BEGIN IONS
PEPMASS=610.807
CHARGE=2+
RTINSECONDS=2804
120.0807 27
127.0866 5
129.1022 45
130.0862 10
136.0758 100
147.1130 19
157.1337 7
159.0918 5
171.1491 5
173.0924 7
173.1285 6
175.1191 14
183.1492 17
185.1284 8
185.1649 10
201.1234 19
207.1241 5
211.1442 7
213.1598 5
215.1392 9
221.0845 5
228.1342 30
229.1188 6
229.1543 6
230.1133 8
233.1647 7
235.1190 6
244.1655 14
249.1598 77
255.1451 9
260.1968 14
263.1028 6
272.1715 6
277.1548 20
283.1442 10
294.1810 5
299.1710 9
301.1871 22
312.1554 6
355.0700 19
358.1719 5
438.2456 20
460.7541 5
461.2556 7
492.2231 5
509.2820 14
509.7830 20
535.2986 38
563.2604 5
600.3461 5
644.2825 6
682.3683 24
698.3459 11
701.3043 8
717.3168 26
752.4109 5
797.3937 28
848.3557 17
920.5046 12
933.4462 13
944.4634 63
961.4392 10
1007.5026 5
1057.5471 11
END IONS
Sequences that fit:
1. YLFDFPHGPK (confident, 99%)
Modifications: none; Formula: C61H81N13O14; Theoretical neutral mass: 1219.6026 Da; Intensity explained: 55%; Bonds covered: 9 of 9; Protein match: Cytosolic purine 5'-nucleotidase (NT5C2, P49902); Measured neutral mass: 1219.599 Da; Order not fixed by the main ion series: none
Fragment ions: y1 at 147.11; y2 at 244.17; y3 at 301.19; y4 at 438.25; y5 at 535.30; y6 at 682.37; y7 at 797.39; y8 at 944.46; y9 at 1057.55; b2 at 277.15; y1-H2O at 129.10; y1-NH3 at 130.09; a2 at 249.16; internal PH-CO at 207.12; internal PH at 235.12; internal FD at 263.10; immonium F at 120.08; immonium Y at 136.08

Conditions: This sample is of Homo sapiens origin. Sample details: clinical group: histologically normal; time: adult; material: monocytes; extract: basic reversed-phase peptide fractionation; method: basic reversed-phase fractionation, LTQ Orbitrap Elite; fraction: 05. Peptides were fragmented with HCD.